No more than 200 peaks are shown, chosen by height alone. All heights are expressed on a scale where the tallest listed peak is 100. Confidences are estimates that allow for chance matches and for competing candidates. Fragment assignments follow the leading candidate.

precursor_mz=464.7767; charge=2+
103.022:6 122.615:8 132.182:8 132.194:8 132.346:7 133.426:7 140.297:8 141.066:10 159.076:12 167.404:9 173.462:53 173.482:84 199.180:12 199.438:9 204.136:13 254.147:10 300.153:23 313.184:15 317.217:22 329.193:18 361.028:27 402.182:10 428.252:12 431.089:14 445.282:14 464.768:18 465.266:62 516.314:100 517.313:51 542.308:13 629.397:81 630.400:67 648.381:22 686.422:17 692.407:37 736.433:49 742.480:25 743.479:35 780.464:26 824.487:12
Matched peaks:
159.076: a2
204.136: y2
300.153: b3
313.184: int(LAQ)
317.217: y3
428.252: y4-NH3
445.282: y4
516.314: y5
517.313: y5 13C
629.397: y6
630.400: y6 13C
742.480: y7
Leading candidate: ADLLAQLGK (prob. 99%)
Modifications: none | Molecular formula: C41H73N11O13 | Monoisotopic mass: 927.5389 Da | Explained intensity: 42% | Backbone bonds with an ion: 6 of 8 | Taxon: Schizosaccharomyces japonicus | Neutral mass: 927.539 Da | Stretches of unproven order: A1-D2, G8-K9

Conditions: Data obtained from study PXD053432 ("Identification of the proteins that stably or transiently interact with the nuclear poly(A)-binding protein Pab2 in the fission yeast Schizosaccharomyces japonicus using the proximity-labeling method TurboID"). Source organism: Schizosaccharomyces japonicus. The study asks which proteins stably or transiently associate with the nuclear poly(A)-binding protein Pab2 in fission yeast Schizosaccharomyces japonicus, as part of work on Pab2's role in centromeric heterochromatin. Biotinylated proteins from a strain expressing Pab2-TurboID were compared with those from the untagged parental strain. Experimental condition: material: vegetative cells; genotype: Pab2-TurboID fusion; treatment: bait: Pab2-TurboID proximity labeling; extract: streptavidin enrichment of biotinylated proteins. Protein digestion was performed with trypsin. The mass spectrometer used was Orbitrap Fusion, with HCD as the fragmentation method.